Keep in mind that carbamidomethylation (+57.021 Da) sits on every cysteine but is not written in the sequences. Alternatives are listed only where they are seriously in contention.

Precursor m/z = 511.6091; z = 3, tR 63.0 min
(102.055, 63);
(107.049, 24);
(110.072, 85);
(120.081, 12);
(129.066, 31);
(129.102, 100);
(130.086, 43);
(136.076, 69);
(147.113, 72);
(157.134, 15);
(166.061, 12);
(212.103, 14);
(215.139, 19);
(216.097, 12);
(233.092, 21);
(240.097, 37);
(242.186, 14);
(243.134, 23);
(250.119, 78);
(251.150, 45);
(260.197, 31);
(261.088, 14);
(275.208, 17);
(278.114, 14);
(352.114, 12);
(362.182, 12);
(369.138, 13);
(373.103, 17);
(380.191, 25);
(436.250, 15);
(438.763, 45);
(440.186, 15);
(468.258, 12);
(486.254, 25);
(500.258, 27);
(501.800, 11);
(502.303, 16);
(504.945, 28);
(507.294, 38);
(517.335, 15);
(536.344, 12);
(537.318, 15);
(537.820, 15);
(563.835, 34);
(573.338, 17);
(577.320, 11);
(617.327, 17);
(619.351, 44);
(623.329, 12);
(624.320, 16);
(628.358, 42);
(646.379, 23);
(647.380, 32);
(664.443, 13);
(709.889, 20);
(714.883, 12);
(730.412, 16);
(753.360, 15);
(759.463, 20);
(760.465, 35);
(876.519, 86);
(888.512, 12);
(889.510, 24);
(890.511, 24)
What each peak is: 102.06 imm. E | 110.07 imm. H | 129.10 y1-H2O | 130.09 y1-NH3 | 136.08 imm. Y | 147.11 y1 | 215.14 int(EL-CO) | 242.19 y2-H2O | 243.13 int(EL) | 250.12 a2 | 251.15 int(LH) | 260.20 y2 | 261.09 b2-NH3 | 278.11 b2 | 362.18 int(ELH-H2O) | 380.19 int(ELH) | 438.76 y7^2 | 507.29 y8^2 | 536.34 y4 | 563.84 y9^2 | 617.33 int(PDKYI) | 619.35 y10-H2O^2 | 628.36 y10^2 | 664.44 y5 | 709.89 y11^2 | 730.41 int(PDKYIL) | 876.52 y7
Candidate: NYELHPDKYILK
Estimated confidence: 99%
PTMs: none
Formula: C72H109N17O20
Error: +1.3 ppm
Measured neutral mass: 1531.805 Da
Order not fixed by the main ion series: P6-D7, Y9-I10

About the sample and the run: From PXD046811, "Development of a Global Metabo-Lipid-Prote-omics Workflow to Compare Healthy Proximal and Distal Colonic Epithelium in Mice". Sampled organism(s): Mus musculus. Digestion of the proteins employed trypsin. Acquisition: HCD on Q Exactive HF-X.